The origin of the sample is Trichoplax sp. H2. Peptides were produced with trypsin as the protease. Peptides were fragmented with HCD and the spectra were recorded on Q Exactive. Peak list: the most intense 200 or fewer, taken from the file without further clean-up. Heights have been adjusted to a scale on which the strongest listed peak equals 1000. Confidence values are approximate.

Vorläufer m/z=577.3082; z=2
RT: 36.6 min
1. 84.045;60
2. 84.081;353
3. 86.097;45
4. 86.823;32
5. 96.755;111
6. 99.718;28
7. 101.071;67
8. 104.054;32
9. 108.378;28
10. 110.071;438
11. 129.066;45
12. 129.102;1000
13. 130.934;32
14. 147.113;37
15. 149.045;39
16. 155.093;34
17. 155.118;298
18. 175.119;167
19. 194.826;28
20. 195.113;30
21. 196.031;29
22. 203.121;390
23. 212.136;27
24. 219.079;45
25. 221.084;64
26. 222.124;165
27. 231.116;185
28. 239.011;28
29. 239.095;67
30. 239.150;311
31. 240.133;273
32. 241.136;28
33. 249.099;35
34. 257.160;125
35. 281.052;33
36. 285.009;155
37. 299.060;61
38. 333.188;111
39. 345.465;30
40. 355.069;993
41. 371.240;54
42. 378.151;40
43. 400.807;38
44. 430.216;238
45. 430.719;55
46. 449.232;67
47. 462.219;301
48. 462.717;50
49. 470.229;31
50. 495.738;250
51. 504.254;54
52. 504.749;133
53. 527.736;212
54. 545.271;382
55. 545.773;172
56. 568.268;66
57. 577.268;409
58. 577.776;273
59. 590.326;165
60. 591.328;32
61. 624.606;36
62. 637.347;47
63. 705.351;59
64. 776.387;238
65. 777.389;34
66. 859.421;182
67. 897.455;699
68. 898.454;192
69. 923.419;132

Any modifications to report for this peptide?
No modifications to list.

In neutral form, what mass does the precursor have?
From (m/z − 1.00728) × 2 we get 1152.602 Da.

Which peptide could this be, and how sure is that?
KQPYEHPVR (fairly confident)

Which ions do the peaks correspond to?
175.12 = y(1)+ | 371.24 = y(3)+ | 637.35 = y(5)+ | 897.46 = y(7)+ | 449.23 = y(7)++ | 257.16 = b(2)+ | 504.25 = y(8)-H2O++ | 504.75 = y(8)-NH3++ | 239.15 = b(2)-H2O+ | 240.13 = b(2)-NH3+ | 84.05 = E-H2O immonium | 84.08 = K-NH3 immonium | 101.07 = Q immonium | 110.07 = H immonium | 241.14 = b(2)-NH3+ isotope | 898.45 = y(7)+ isotope
Probable co-eluting peptide: VMM[Oxidation]ADKETGR, 2+, precursor 577.27. Ions: 231.12 = b(2)+ | 333.19 = y(3)+ | 378.15 = b(3)+ | 590.33 = y(5)+ | 705.35 = y(6)+ | 776.39 = y(7)+ | 923.42 = y(8)+